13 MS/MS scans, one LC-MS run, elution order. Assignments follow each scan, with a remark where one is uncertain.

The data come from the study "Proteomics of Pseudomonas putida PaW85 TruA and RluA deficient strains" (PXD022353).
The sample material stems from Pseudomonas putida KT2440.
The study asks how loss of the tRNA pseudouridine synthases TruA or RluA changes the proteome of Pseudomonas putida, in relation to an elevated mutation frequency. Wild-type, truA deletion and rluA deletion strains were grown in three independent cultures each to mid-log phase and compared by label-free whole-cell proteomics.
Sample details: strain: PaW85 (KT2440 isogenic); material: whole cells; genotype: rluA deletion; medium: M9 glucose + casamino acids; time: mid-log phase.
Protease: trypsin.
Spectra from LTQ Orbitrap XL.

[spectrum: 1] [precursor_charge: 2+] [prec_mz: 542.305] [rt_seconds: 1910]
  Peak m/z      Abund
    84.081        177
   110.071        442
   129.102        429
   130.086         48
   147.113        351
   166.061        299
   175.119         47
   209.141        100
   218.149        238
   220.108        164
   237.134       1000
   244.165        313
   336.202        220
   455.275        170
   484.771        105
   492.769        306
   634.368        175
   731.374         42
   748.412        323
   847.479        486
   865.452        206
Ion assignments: y(1) at 147.113; y(5) at 634.368; y(6) at 748.412; y(7) at 847.479; y(8)++ at 492.769; b(2) at 237.134; b(3) at 336.202; y(1)-H2O at 129.102; y(1)-NH3 at 130.086; y(6)-NH3 at 731.374; a(2) at 209.141; immonium K-NH3 at 84.081; immonium H at 110.071
Candidate: VHVNPAYRK
Match confidence: 0.99
Not ruled out: none found

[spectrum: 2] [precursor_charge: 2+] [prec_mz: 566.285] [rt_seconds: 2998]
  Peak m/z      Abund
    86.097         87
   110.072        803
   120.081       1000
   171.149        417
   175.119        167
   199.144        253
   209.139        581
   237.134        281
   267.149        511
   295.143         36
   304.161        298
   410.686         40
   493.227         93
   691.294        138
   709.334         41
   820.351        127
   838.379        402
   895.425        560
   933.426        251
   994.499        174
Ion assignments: y(1) at 175.119; y(2) at 304.161; y(6) at 691.294; y(7) at 820.351; y(8) at 933.426; b(2) at 199.144; a(2) at 171.149; immonium L/I at 86.097
Candidate: VVLEGNTDER
Match confidence: 0.99
Not ruled out: none found

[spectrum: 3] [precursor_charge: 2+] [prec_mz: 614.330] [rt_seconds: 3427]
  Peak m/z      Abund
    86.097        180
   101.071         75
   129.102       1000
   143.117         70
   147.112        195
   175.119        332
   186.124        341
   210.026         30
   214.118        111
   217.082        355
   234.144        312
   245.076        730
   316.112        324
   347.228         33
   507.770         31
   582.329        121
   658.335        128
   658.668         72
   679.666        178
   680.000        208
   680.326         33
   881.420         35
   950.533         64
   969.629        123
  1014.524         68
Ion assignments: y(1) at 147.112; y(2) at 234.144; y(3) at 347.228; y(9) at 1014.524; y(9)++ at 507.770; b(2) at 214.118; b(8) at 881.420; y(1)-H2O at 129.102; y(9)-CH4SO at 950.533; a(2) at 186.124; prec-CH4SO++ at 582.329; immonium L/I at 86.097
Candidate: NVM(+15.99)GHNLVISK
Match confidence: 0.85
Not ruled out: none found

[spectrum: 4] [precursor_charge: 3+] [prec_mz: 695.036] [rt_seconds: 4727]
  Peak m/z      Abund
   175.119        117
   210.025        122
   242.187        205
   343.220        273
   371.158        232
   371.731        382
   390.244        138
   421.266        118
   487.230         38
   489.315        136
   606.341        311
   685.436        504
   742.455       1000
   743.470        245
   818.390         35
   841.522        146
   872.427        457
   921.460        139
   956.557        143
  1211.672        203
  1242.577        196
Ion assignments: y(1) at 175.119; y(3) at 390.244; y(4) at 489.315; y(6) at 685.436; y(6)++ at 343.220; y(7) at 742.455; y(7)++ at 371.731; y(8) at 841.522; y(8)++ at 421.266; y(9) at 956.557; y(12) at 1211.672; y(12)++ at 606.341; y(18)++ at 921.460; b(2) at 242.187; b(8) at 872.427; b(12) at 1242.577; internal PGTD at 371.158
Candidate: LKVNAGC(+57.02)EPGTDVGPVVSKR
Match confidence: 0.90
Not ruled out: none found

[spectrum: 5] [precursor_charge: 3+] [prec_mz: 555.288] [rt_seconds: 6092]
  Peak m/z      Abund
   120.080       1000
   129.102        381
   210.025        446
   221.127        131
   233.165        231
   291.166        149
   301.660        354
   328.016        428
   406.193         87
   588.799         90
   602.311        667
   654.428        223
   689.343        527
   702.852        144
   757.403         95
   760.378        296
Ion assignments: y(3) at 291.166; y(4) at 406.193; y(6) at 602.311; y(6)++ at 301.660; y(7) at 689.343; y(8) at 760.378; b(7) at 757.403; y(1)-H2O at 129.102; immonium F at 120.080
Candidate: IKEEGVTFASPVDGSK
Match confidence: 0.90
Not ruled out: none found

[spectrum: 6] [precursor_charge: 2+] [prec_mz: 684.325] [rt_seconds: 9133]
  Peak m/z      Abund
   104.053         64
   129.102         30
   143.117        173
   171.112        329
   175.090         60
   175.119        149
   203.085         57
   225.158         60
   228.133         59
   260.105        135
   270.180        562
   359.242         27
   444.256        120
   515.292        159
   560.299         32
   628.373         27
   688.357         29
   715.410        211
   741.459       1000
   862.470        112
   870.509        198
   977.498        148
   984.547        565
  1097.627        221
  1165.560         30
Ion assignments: y(1) at 175.119; y(4) at 444.256; y(5) at 515.292; y(6) at 628.373; y(7) at 715.410; y(8) at 862.470; y(9) at 977.498; y(11) at 1165.560; b(2) at 203.085; b(3) at 260.105; a(2) at 175.090; immonium M at 104.053
Candidate: MAGMDFSIAPATR
Match confidence: 0.99
Not ruled out: none found

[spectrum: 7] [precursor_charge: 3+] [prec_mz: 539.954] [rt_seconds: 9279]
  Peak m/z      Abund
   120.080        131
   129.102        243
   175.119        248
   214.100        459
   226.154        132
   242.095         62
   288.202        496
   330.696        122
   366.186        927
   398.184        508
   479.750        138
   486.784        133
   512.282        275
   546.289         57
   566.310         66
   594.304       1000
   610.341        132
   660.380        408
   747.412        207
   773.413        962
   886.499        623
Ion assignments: y(1) at 175.119; y(2) at 288.202; y(4) at 546.289; y(6) at 773.413; y(7) at 886.499; y(8)++ at 512.282; y(10)++ at 610.341
Candidate: (-17.03)-QMGVPVHINIEEIR
Match confidence: 0.99
Not ruled out: none found

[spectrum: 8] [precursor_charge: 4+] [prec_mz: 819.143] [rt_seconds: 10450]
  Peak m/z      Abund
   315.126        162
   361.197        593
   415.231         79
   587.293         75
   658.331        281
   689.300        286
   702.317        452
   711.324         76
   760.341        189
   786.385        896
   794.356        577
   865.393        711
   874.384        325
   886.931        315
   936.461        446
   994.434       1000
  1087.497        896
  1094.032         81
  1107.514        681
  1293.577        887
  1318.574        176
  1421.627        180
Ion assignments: y(5) at 415.231; y(7) at 689.300; y(8) at 760.341; y(9) at 874.384; y(13) at 1318.574; y(17)++ at 886.931; y(18)++ at 936.461; y(20)++ at 1094.032; b(5) at 587.293; b(6) at 658.331; b(7) at 786.385; b(9) at 1087.497; b(24)-NH3++ at 1421.627
Candidate: FRPDAAQWDWEVNVIKSDELNANC(+57.02)GPGGK
Match confidence: 0.70
Not ruled out: FRPDAAQWDWQVNVIKSDELNANC(+57.02)GPGGK picked at isotope +1 [0.20]

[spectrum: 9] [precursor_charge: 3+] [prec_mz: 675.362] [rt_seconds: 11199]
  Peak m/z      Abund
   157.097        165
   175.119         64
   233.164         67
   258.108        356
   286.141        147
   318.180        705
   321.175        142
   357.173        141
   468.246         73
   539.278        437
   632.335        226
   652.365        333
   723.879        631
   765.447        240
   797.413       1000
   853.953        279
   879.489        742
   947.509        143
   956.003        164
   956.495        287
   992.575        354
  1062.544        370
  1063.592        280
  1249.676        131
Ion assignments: y(1) at 175.119; y(5) at 632.335; y(8) at 947.509; y(9) at 1062.544; y(14)++ at 723.879; y(15)++ at 797.413; y(16)++ at 853.953; y(18)++ at 956.003; b(3) at 318.180; internal LEN at 357.173
Candidate: LGFLFGAGAKDTTLENTLR
Match confidence: 0.90
Not ruled out: none found

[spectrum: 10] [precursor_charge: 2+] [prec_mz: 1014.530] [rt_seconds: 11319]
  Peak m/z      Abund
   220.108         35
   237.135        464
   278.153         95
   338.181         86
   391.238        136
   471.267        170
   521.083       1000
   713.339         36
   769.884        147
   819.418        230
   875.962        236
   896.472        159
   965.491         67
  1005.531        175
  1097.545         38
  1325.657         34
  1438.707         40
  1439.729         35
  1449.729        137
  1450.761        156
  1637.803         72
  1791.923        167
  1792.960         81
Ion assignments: y(2) at 278.153; y(3) at 391.238; y(12) at 1449.729; y(15) at 1791.923; y(15)++ at 896.472; b(2) at 237.135; b(3) at 338.181; b(12)++ at 713.339; b(13)++ at 769.884; b(14) at 1637.803; b(14)++ at 819.418; b(15)++ at 875.962; prec-H2O++ at 1005.531
Candidate: VHTQLSDEMIRDIVLMK
Match confidence: 0.90
Not ruled out: none found

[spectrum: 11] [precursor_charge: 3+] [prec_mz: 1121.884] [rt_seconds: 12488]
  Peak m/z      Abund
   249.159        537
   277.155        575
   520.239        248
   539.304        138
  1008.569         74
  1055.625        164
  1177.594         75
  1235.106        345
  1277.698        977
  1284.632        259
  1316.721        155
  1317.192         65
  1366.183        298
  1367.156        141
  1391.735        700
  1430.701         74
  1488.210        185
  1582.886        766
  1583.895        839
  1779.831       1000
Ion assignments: y(4) at 539.304; y(9) at 1008.569; y(12) at 1277.698; y(13) at 1391.735; y(23)++ at 1177.594; y(24)++ at 1235.106; y(25)++ at 1284.632; y(26)++ at 1366.183; b(2) at 277.155; a(2) at 249.159
Candidate: LYIDGAYVDAGSDATFEAINPATGEVLAHVQR
Match confidence: 0.90
Not ruled out: none found

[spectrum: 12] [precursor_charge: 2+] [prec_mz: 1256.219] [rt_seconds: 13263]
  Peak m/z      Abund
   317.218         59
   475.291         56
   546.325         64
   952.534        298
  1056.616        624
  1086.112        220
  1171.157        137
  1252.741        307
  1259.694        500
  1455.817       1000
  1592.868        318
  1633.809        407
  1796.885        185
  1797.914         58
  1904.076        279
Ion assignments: y(3) at 317.218; y(5) at 475.291; y(6) at 546.325; y(13) at 1259.694; y(15) at 1455.817; y(16) at 1592.868; y(19) at 1904.076; y(19)++ at 952.534; y(22)++ at 1086.112; y(24)++ at 1171.157; b(11) at 1056.616; b(13) at 1252.741
Candidate: AVGLGPLPTLHPVPGFELGIASAGIK
Match confidence: 0.90
Not ruled out: none found

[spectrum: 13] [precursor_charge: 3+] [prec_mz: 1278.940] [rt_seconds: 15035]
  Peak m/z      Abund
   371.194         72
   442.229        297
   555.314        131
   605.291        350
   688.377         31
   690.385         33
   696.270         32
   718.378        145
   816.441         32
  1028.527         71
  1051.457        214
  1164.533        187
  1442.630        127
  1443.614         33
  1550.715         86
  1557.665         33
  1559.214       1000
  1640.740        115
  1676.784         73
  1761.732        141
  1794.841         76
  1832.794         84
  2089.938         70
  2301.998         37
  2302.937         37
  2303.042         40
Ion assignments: y(5) at 696.270; y(9) at 1051.457; y(10) at 1164.533; y(12) at 1442.630; y(13) at 1557.665; y(15) at 1761.732; y(16) at 1832.794; y(19) at 2089.938; y(21) at 2301.998; y(28)++ at 1559.214; y(29)++ at 1640.740; b(6) at 555.314; b(7) at 718.378; y(28)-NH3++ at 1550.715; b(20)-H2O++ at 1028.527; a(7) at 690.385; internal GIEA at 371.194
Candidate: IGIEAAYPPFAFKQPDGSIAGFDYDIGNALC(+57.02)EEMK
Match confidence: 0.90
Not ruled out: none found